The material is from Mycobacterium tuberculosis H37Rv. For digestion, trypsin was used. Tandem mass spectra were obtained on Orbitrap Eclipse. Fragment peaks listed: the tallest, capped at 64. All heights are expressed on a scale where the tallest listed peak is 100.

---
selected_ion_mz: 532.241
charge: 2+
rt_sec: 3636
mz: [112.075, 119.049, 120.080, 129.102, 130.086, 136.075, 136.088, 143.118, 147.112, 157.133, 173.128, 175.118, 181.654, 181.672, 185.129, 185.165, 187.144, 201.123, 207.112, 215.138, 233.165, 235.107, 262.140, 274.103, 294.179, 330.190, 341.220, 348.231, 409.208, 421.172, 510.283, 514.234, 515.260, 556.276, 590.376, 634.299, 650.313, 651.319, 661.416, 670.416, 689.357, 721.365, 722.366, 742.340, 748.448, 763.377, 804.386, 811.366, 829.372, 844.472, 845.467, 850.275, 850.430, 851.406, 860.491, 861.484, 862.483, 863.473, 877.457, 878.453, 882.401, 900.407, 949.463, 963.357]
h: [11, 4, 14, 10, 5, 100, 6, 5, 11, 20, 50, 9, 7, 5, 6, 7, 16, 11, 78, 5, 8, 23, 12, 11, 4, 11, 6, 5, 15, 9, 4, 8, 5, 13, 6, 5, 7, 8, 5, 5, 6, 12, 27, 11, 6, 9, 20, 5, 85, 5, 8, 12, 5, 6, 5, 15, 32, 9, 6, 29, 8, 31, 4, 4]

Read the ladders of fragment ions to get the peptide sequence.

The precursor at m/z 532.241, charge 2+, has a neutral mass of 1062.467 Da.

With water plus a proton (19.018) as the starting point, the y ladder from the C-terminus reads:
y1 147.112: +128.094 = K
y2 262.140: +115.028 = D
y3 409.208: +147.068 = F
y4 556.276: +147.068 = F
y(n) 742.340: +186.064 = possibly W, or A + D, or E + G (order not shown)
y(n) 829.372: +87.032 = S
y(n) 900.407: +71.035 = A
Subtracting the last y ion from MH+: 163.07 = Y

The steps fix YAS[186.064]FFDK, where a mass stands for residues that they leave open.

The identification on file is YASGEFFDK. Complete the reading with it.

Gap 186.064 -> GE (186.064)
Whole peptide: calculated 1062.466 Da, measured 1062.467.

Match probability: 99%
Peaks accounted for:
  136.075 Imm-Y
  829.372 y7
  207.112 a2
  900.407 y8
  235.107 b2
  409.208 y3
  120.080 Imm-F
  556.276 y4
  262.140 y2
  274.103 internal SGE
  742.340 y6
  147.112 y1
  129.102 y1-H2O
  421.172 internal SGEF
  882.401 y8-H2O
  130.086 y1-NH3
  811.366 y7-H2O